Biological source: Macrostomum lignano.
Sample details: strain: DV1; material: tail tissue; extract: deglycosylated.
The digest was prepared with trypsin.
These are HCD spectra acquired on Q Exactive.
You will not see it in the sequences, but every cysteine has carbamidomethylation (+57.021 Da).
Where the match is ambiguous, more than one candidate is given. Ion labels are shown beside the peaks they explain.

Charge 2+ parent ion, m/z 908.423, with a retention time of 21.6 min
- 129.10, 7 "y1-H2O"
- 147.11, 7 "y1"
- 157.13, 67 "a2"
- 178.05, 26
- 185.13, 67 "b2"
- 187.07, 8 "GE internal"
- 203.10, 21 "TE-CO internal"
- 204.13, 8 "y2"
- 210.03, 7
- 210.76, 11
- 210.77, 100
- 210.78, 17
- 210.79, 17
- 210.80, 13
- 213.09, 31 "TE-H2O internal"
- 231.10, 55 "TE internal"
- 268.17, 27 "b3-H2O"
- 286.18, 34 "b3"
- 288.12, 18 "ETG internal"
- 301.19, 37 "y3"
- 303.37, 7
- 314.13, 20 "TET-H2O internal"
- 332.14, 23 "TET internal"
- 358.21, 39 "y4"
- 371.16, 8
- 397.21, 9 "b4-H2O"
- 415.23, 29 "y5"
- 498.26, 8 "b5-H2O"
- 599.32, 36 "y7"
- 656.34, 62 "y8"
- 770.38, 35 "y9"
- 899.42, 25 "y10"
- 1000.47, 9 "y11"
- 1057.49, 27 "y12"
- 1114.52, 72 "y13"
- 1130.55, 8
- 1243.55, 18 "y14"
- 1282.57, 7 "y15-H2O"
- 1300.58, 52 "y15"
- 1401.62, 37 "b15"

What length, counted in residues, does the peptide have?
Number of residues: 20.

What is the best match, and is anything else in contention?
AITETGEGGTENGPSGGPGK (near certain, 99%)

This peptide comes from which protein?
Adenylate cyclase type 9 (A0A1I8JIK1), residues 1904 to 1923 (not unique: other genes encoding it, 3).

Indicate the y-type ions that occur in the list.
y1, y2, y3, y4, y5, y7, y8, y9, y10, y11, y12, y13, y14 and y15.